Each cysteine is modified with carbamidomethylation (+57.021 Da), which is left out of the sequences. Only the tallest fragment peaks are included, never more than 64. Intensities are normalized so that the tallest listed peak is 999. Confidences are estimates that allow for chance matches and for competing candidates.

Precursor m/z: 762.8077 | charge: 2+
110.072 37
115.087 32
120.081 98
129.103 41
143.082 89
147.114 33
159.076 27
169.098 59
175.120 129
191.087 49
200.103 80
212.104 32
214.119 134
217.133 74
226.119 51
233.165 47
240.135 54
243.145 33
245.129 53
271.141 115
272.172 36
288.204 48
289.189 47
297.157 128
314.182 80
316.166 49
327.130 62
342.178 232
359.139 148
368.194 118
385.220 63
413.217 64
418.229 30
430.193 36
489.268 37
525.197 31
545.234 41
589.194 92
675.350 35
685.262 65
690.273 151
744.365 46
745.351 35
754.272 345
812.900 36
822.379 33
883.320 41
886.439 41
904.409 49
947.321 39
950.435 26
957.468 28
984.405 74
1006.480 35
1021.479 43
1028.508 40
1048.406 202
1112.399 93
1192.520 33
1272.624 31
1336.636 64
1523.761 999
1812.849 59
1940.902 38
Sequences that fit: {"AAAAGAPGGM(ox)PGGDM(ox)DF": "fairly high"}
Modified residues: oxidation on M10 and oxidation on M15
Molecular formula: C62H93N17O24S2
Monoisotopic mass: 1523.6021 Da
Intensity explained: 43%
Cleavages seen: 5 of 16
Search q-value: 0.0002
From protein: Chaperonin GroEL (groL1, A0ABY3Z162)
Protein's organism: Streptomyces rimosus
Neutral mass: 1523.601 Da
Assigned peaks: 754.272 y7 | 1112.399 y11 | 143.082 b2 | 214.119 b3 | 342.178 b5 | 413.217 b6 | 690.273 y7-CH4SO | 1048.406 y11-CH4SO | 115.087 a2 | 314.182 a5 | 385.220 a6 | 200.103 int AAG | 212.104 int PGG | 226.119 int GAP | 271.141 int AAAG | 297.157 int AGAP | 327.130 int PGGD | 359.139 int PGGM(ox) | 589.194 int PGGDM(ox)D | 120.081 Imm-F

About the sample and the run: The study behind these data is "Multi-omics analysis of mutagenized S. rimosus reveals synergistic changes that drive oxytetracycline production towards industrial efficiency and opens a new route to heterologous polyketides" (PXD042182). The sample material stems from Streptomyces rimosus subsp. rimosus. Experimental condition: material: cells. The peptides come from proteins digested with trypsin. Acquisition was done on Q Exactive HF. Where isotope peaks gave a fragment's charge, it was converted to its singly charged m/z.